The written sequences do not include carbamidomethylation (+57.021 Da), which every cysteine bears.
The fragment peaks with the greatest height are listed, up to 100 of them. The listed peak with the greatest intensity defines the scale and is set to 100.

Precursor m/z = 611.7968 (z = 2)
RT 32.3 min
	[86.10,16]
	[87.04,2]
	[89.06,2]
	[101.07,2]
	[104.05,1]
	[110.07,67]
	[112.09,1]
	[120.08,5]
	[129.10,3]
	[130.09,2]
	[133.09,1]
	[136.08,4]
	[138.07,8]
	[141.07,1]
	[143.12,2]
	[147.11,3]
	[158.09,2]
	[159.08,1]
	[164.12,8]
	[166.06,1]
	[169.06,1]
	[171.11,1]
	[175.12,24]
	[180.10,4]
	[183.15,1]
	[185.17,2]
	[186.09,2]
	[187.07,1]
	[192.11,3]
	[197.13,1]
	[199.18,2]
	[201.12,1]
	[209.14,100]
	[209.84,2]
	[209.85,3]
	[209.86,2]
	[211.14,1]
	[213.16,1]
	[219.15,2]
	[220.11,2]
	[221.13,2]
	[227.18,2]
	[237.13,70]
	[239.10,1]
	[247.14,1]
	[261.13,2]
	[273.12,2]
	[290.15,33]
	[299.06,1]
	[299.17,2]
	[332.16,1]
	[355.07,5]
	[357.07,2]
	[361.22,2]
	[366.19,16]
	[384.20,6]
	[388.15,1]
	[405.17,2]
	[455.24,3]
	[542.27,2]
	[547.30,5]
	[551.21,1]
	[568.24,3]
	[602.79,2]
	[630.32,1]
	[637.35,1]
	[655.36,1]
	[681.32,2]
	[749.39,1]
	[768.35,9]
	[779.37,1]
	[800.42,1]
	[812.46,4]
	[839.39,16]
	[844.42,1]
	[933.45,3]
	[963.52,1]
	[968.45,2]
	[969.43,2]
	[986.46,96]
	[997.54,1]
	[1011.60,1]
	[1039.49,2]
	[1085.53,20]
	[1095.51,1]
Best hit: HVFASLYN(+0.98)DR (0.99)
Elemental formula: C55H79N15O17
Calculated monoisotopic mass: 1221.5778 Da
Error: +1.0 ppm
Intensity explained: 83%
Bonds covered: 9 of 9
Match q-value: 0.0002
From protein: Phosphoenolpyruvate synthase (ppsA, Q0KA33)
Protein's organism: Cupriavidus necator
Neutral mass: 1221.579 Da
Stretches of unproven order: none
Peak assignments:
- 209.14: a2
- 986.46: y8
- 237.13: b2
- 110.07: immonium H
- 290.15: y2
- 175.12: y1
- 1085.53: y9
- 839.39: y7
- 86.10: immonium L/I
- 366.19: b3-H2O
- 768.35: y6
- 384.20: b3
- 120.08: immonium F
- 136.08: immonium Y
- 568.24: y4
- 455.24: b4
- 933.45: b8
- 681.32: y5
- 969.43: y8-NH3
- 158.09: y1-NH3
- 968.45: y8-H2O
- 405.17: y3
- 542.27: b5
- 273.12: y2-NH3
- 602.79: p-H2O++
- 219.15: int(VF-CO)
- 388.15: y3-NH3
- 201.12: int(SL)
- 141.07: int(AS-H2O)
- 655.36: b6
- 551.21: y4-NH3
- 112.09: immonium R-NH3
- 247.14: int(VF)
- 159.08: int(AS)
- 637.35: b6-H2O

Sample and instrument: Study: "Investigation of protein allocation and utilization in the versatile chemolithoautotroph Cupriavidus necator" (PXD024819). The sample comes from Cupriavidus necator H16. Sample conditions: strain: H16 (DSM 428); genome: GCA_000009285.2; material: whole cells; setting: chemostat steady state; medium: minimal medium, ammonium limitation (fructose carbon source); dilution rate: 0.25 per hour. The digest was prepared with trypsin. Acquired on Q Exactive HF with HCD.